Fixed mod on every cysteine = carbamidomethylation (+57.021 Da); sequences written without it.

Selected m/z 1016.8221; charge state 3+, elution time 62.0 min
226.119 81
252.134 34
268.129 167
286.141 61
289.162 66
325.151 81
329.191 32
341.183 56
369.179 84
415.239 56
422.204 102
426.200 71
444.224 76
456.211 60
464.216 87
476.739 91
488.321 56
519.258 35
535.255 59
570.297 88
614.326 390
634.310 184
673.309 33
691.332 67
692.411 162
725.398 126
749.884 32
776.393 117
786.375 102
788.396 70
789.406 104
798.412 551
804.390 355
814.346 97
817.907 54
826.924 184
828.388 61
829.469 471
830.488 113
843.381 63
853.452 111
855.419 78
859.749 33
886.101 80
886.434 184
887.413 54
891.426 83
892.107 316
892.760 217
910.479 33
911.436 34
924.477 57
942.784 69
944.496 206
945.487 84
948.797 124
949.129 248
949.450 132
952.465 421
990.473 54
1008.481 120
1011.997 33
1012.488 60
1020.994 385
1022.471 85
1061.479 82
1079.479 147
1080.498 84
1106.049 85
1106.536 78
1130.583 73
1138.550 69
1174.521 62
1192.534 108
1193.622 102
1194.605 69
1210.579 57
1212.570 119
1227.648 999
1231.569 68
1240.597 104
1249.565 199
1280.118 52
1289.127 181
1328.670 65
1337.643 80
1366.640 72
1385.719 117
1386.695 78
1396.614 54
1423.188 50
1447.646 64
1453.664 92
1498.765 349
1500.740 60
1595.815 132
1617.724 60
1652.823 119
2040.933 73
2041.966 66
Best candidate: GFP[+15.9949]GPPGPDGLP[+15.9949]GSMGPP[+15.9949]GTPSVDHGFLVTR
Match probability: 0.65
Competing matches: anything else (prob. 0.35)
Identified fragments: 488.32 -> y4+, 692.41 -> y6+ +GF, 829.47 -> y7+ +H, 415.24 -> y7++, 944.50 -> y8+ +D, 1130.58 -> y10+ +SV, 1227.65 -> y11+ +P, 614.33 -> y11++, 1385.72 -> y13+ +GT, 1498.77 -> y14+ +P[+15.9949], 749.88 -> y14++, 1595.82 -> y15+ +P, 798.41 -> y15++, 1652.82 -> y16+ +G, 826.92 -> y16++, 1020.99 -> y20++, 1106.05 -> y22++ +GL, 1240.60 -> y25++ +GPD, 1289.13 -> y26++ +P, 1337.64 -> y27++ +P, 948.80 -> y29+++ +P[+15.9949]G, 1008.48 -> b11+, 1396.61 -> b15+, 1453.66 -> b16+ +G, 789.41 -> y15-H2O++, 817.91 -> y16-H2O++, 1012.00 -> y20-H2O++, 1012.49 -> y20-NH3++, 1280.12 -> y26-H2O++, 990.47 -> b11-H2O+, 252.13 -> internal-GPP, 268.13 -> internal-P[+15.9949]GP, 286.14 -> internal-DGL, 325.15 -> internal-GPP[+15.9949]G, 341.18 -> internal-GLP[+15.9949]G, 369.18 -> internal-PP[+15.9949]GT, 422.20 -> internal-P[+15.9949]GPPG, 456.21 -> internal-P[+15.9949]GTPS, 464.22 -> internal-PPGPD, 519.26 -> internal-P[+15.9949]GPPGP, 949.13 -> y29+++ isotope

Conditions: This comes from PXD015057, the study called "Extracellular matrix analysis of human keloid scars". The sample analysed here came from Homo sapiens. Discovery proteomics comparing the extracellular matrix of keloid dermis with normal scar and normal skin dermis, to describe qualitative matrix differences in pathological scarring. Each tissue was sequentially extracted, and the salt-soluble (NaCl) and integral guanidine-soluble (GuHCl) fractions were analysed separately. Conditions of this sample: material: dermis (de-epithelialized skin); extract: 4 M guanidine hydrochloride (integral ECM fraction). Protease: trypsin. Recorded on Q Exactive.